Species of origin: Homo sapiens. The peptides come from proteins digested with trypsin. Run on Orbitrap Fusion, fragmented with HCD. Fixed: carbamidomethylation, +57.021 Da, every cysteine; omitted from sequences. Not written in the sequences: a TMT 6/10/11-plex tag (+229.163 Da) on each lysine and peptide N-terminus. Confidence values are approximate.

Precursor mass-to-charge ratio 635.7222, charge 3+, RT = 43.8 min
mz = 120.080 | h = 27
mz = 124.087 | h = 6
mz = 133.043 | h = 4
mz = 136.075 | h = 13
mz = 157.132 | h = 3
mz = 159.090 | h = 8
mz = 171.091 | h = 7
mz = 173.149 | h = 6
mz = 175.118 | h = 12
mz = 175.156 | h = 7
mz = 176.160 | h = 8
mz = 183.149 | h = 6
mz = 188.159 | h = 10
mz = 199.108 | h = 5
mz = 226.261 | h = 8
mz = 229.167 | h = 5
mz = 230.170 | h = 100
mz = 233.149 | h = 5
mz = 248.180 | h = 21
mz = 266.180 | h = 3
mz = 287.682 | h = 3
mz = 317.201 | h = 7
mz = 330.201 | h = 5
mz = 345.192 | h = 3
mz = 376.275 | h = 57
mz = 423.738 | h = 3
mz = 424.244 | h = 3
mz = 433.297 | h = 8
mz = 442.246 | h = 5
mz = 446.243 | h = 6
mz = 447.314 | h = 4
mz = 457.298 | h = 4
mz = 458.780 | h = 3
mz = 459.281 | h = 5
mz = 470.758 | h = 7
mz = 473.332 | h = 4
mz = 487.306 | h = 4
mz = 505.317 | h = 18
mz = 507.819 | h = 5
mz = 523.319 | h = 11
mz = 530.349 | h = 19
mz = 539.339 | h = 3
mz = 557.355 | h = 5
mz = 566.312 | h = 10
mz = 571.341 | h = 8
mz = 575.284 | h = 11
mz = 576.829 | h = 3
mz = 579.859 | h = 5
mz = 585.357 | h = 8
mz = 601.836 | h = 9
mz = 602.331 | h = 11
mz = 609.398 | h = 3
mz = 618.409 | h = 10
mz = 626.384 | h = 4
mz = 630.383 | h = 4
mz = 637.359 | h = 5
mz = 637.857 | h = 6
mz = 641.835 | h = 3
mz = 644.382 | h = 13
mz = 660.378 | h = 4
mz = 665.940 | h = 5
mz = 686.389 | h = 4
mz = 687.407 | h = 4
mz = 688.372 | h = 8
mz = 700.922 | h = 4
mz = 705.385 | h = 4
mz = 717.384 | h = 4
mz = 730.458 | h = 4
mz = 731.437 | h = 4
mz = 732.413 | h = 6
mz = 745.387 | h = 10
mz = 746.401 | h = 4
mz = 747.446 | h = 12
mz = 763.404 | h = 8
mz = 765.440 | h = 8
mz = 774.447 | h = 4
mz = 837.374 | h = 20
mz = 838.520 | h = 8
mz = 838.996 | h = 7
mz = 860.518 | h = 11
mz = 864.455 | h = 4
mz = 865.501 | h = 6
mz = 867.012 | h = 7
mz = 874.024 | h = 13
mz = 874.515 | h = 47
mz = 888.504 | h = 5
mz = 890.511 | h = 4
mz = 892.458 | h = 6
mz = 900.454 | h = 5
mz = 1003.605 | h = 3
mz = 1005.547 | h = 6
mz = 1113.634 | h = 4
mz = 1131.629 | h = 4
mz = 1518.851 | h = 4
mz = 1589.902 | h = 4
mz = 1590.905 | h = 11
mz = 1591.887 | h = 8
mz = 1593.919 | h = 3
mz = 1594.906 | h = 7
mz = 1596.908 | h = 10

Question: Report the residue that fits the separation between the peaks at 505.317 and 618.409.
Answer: Spacing 113.092 -> leucine or isoleucine (L/I), residue mass 113.084.

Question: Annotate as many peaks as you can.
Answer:
230.170 → tag ion
317.201 → b1
376.275 → y1
446.243 → b2
487.306 → y2-18
505.317 → y2
523.319 → b5^2
571.341 → b6-17^2
575.284 → b3
579.859 → b6^2
609.398 → y6^2
618.409 → y3
644.382 → b7^2
660.378 → a4
665.940 → y7^2
688.372 → b4
700.922 → b8^2
730.458 → y8^2
747.446 → y4
765.440 → b9^2
860.518 → y5

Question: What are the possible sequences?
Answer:
#1 SEEIKIELEK, probability 99%

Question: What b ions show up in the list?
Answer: b1, b2, b3, b4, b5, b6, b7, b8 and b9.